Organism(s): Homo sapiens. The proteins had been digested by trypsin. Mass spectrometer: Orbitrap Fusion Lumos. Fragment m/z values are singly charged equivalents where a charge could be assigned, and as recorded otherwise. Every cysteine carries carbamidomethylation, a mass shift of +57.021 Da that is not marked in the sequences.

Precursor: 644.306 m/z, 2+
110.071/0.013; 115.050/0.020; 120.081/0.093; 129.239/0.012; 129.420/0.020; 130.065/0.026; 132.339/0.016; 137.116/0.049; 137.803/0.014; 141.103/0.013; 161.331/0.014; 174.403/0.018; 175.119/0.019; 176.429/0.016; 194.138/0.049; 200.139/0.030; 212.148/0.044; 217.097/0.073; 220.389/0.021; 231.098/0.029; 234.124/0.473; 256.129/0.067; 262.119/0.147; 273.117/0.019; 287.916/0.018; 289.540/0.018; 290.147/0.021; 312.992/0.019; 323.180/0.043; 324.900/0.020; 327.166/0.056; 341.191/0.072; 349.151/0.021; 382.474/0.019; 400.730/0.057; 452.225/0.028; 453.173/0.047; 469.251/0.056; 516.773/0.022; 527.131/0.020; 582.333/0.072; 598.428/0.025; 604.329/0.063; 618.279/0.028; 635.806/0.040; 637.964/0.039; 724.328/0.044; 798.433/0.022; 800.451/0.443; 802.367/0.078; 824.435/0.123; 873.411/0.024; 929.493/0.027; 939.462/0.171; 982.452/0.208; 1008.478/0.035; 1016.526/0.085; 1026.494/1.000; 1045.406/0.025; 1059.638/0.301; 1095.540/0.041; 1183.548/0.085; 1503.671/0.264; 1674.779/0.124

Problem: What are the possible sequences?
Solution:
* NFSDNQLQEGK[+8.0142], 0.99

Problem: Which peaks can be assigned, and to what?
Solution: 120.081 Imm-F; 137.116 y1-H2O; 194.138 y2-H2O; 212.148 y2; 234.124 a2; 262.119 b2; 323.180 y3-H2O; 341.191 y3; 349.151 b3; 452.225 y4-NH3; 469.251 y4; 582.333 y5; 824.435 y7; 939.462 y8; 1008.478 y9-H2O; 1026.494 y9

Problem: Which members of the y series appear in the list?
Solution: y2, y3, y4, y5, y7, y8 and y9.

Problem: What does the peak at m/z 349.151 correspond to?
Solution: The annotation at m/z 349.151 is b3, which stands for the first 3 residues (NFS), charge 1+.

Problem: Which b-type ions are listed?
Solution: b2 and b3.

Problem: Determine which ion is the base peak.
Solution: m/z 1026.494, ion y9, the last 9 residues (SDNQLQEGK), charge 1+.